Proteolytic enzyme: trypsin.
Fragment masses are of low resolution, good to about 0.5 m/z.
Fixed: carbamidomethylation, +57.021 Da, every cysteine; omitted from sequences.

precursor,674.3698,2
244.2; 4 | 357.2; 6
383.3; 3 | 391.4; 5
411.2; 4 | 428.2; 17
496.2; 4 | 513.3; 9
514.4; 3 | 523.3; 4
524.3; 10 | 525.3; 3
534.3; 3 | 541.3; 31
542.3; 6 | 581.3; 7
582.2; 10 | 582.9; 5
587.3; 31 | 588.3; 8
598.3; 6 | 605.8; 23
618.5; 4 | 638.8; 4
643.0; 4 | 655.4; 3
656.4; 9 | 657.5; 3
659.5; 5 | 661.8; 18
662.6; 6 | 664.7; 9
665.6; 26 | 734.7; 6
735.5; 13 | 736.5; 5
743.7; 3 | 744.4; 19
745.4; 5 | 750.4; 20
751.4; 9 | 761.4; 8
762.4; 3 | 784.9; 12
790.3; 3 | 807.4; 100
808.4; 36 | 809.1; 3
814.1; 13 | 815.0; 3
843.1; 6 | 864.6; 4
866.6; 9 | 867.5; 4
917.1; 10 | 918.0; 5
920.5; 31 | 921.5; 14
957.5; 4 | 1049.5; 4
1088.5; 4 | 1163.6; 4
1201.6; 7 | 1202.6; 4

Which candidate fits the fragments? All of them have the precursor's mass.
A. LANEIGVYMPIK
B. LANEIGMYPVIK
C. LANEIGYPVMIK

Chosen: C (LANEIGYPVMIK).

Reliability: 0.99
Peak labels:
y3: 391.4
b4-NH3: 411.2
b4: 428.2
a5: 513.3
b5-H2O: 523.3
b5-NH3: 524.3
b5: 541.3
b5 M+1: 542.3
b6-NH3: 581.3
y10++: 582.2
y5: 587.3
y5 M+1: 588.3
b6: 598.3
parent-H2O++: 665.6
b7-NH3: 744.4
b7-NH3 M+1: 745.4
y6: 750.4
y6 M+1: 751.4
b7: 761.4
b7 M+1: 762.4
y7-NH3: 790.3
y7: 807.4
y7 M+1: 808.4
y8: 920.5
y8 M+1: 921.5
b9: 957.5
y9: 1049.5
b10: 1088.5
y10: 1163.6
b11: 1201.6
b11 M+1: 1202.6